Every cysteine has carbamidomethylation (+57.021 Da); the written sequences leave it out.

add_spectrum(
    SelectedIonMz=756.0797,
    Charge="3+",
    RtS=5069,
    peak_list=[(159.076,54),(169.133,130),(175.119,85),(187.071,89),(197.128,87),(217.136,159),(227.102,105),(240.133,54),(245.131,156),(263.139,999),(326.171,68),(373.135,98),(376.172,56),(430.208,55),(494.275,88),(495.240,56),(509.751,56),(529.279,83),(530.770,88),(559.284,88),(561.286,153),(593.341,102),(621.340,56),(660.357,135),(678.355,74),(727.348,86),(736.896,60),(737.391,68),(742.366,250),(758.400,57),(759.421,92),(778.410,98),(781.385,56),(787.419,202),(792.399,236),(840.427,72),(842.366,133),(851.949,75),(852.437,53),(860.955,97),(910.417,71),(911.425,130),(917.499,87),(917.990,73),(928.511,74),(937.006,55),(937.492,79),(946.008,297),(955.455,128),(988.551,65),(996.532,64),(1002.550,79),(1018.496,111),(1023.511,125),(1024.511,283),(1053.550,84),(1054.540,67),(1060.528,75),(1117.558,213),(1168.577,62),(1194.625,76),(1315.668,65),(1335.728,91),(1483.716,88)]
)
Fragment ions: 263.139 (y2), 494.275 (b5), 593.341 (b6), 1335.728 (b13), 736.896 (b14++), 787.419 (b15++), 860.955 (b16++), 917.499 (b17++), 946.008 (b18++), 1002.550 (b19++), 996.532 (y18-NH3++), 240.133 (b3-H2O), 778.410 (b15-H2O++), 851.949 (b16-H2O++), 852.437 (b16-NH3++), 937.006 (b18-H2O++), 737.391 (b14++ M+1)
Leading candidate: GSLVHVKDTDIAVHTFLGIPF (99%)
Calculated monoisotopic mass: 2265.2158 Da
Error: +0.7 ppm
Intensity explained: 35%
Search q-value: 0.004
Source protein: Pyrethroid hydrolase Ces2e (Ces2e, Q8BK48)
Measured neutral mass: 2265.217 Da
Peptide ends: one end was not made by the enzyme

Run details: Derived from Mus musculus. The proteins were cleaved with trypsin. Fragmentation was done with HCD.